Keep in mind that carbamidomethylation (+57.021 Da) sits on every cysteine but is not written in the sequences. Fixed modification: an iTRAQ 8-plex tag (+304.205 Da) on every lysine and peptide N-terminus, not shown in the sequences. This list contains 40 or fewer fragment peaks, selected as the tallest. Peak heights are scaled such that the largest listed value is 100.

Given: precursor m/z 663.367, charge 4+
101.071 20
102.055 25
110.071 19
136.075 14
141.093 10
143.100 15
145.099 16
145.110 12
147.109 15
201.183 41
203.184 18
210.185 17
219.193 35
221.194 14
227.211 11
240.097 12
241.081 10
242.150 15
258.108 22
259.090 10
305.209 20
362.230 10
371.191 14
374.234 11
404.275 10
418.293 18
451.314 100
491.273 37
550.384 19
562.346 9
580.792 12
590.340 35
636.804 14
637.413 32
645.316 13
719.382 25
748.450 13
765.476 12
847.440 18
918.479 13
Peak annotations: [(451.314, "y1"), (550.384, "y2"), (637.413, "y3"), (765.476, "y4"), (362.230, "b1"), (491.273, "b2"), (590.340, "b3"), (719.382, "b4"), (847.440, "b5"), (918.479, "b6"), (748.450, "y4-NH3"), (374.234, "y4-H2O²⁺"), (562.346, "a3"), (240.097, "int. EQ-H2O"), (242.150, "int. LQ"), (258.108, "int. EQ"), (371.191, "int. QEL"), (101.071, "immonium Q"), (102.055, "immonium E"), (305.209, "cleaved tag")]
Candidate: GQ(deam)VEQANQELQELIQSVK (99%)
Mods: deamidation on Q2
Elemental formula: C100[13C]14H192N30[15N]2O39
Theoretical neutral mass: 2649.4435 Da
Matched intensity: 59%
Cleavages seen: 10 of 17
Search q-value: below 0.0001
Source protein: Laminin subunit beta-2 (LAMB2, P55268)
Residues: 1503-1520

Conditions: Biological source: Homo sapiens. Conditions of this sample: material: uterosacral ligament connective tissue. Digestion was done with trypsin. Instrument: Q Exactive.